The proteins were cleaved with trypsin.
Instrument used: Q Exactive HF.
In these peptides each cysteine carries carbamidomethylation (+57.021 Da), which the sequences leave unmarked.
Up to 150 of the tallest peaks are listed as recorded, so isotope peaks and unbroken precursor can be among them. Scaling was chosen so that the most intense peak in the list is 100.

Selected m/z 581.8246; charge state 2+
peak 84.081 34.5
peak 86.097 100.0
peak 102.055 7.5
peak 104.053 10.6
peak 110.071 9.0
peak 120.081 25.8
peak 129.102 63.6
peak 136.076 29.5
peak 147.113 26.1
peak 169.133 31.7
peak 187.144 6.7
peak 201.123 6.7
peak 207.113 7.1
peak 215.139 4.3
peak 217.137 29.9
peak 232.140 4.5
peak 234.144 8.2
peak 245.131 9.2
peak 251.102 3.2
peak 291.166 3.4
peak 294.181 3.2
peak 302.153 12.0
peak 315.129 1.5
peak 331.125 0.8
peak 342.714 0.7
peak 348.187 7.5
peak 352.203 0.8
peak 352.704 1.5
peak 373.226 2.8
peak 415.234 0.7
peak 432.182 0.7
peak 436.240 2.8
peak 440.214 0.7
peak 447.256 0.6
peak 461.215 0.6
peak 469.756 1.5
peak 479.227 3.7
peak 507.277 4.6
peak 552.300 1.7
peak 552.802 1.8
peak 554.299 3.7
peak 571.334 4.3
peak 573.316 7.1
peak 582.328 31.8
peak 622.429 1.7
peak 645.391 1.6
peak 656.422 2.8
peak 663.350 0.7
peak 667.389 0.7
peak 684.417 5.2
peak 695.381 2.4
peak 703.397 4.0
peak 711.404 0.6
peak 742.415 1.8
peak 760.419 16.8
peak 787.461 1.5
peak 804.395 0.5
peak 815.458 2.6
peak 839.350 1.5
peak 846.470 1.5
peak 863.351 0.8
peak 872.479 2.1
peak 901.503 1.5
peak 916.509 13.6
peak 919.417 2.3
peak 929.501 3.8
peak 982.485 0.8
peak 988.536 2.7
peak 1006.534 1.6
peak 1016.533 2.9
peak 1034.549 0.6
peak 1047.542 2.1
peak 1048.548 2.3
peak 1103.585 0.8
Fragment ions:
mz,ion
147.113,y1
234.144,y2
291.166,y3
348.187,y4
479.227,y5
663.350,y7
1006.534,y10
571.334,b5
684.417,b6
342.714,b6++
815.458,b7
872.479,b8
929.501,b9
1016.533,b10
129.102,y1-H2O
461.215,y5-H2O
988.536,y10-H2O
667.389,b6-NH3
656.422,a6
787.461,a7
901.503,a9
302.153,int IMG
415.234,int PFVA
84.081,Imm-K-NH3
86.097,Imm-L/I
104.053,Imm-M
120.081,Imm-F
Top hit: RPFVAIMGGSK, probability 99%
Modifications: none
Elemental formula: C52H87N15O13S
Error: +1.5 ppm
Intensity explained: 55%
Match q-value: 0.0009
Observed mass: 1161.635 Da